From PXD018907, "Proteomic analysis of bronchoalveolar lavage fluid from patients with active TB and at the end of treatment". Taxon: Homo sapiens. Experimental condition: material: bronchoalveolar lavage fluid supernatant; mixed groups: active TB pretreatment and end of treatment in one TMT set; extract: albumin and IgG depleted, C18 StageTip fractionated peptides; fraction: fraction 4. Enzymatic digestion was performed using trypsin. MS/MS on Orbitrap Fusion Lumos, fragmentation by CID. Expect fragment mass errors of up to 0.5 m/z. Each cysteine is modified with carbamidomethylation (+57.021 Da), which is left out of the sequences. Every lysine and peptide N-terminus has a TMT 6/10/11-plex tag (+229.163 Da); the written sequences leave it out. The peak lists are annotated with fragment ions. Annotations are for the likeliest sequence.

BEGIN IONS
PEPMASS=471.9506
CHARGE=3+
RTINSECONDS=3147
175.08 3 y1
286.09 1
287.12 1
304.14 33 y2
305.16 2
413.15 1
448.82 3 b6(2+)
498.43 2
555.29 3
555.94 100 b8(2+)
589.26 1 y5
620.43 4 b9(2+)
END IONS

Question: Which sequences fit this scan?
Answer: RLVNIAVDER, probability 99%

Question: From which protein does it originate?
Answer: Cartilage acidic protein 1 (CRTAC1, Q9NQ79), residues 91 to 100.

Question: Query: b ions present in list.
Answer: b6, b8 and b9.

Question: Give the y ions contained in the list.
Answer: y1, y2 and y5.